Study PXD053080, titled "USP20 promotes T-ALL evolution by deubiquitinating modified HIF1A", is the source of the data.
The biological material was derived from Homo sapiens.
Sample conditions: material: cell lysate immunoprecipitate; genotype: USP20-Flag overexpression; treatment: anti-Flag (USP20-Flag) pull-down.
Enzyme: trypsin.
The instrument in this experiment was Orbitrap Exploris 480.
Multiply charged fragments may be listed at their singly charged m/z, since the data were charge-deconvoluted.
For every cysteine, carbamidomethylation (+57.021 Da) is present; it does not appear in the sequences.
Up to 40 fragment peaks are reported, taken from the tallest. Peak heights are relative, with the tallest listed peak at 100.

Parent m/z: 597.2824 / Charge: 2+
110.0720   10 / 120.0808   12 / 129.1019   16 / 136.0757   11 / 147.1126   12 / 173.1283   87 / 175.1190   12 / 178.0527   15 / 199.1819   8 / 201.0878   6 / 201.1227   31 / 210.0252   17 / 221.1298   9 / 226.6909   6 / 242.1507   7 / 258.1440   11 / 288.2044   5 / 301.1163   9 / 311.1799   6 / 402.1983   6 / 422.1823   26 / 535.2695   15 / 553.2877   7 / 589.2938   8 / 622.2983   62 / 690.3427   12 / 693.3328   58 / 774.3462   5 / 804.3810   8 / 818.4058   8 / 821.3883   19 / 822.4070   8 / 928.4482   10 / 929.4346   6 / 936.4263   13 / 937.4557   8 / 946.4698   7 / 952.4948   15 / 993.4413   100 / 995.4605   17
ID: SLGDQASISCR (prob. 0.99)
Molecular formula: C46H80N16O19S; Calculated monoisotopic mass: 1192.5506 Da; Precursor error: -0.3 ppm; Cleavages seen: 8 of 10; Observed mass: 1192.550 Da; Termini: one end was not made by the enzyme
Assigned peaks:
110.0720   10 <?> / 120.0808   12 <?> / 129.1019   16 <?> / 136.0757   11 <?> / 147.1126   12 <?> / 173.1283   87 <a2> / 175.1190   12 <y1> / 178.0527   15 <?> / 199.1819   8 <?> / 201.0878   6 <?> / 201.1227   31 <b2> / 210.0252   17 <?> / 221.1298   9 <?> / 226.6909   6 <?> / 242.1507   7 <?> / 258.1440   11 <b3> / 288.2044   5 <?> / 301.1163   9 <internal-GDQ> / 311.1799   6 <?> / 402.1983   6 <y7-H2O++> / 422.1823   26 <y3> / 535.2695   15 <y4> / 553.2877   7 <?> / 589.2938   8 <?> / 622.2983   62 <y5> / 690.3427   12 <?> / 693.3328   58 <y6> / 774.3462   5 <?> / 804.3810   8 <y7-NH3> / 818.4058   8 <?> / 821.3883   19 <y7> / 822.4070   8 <?> / 928.4482   10 <?> / 929.4346   6 <?> / 936.4263   13 <y8> / 937.4557   8 <?> / 946.4698   7 <?> / 952.4948   15 <?> / 993.4413   100 <y9> / 995.4605   17 <?>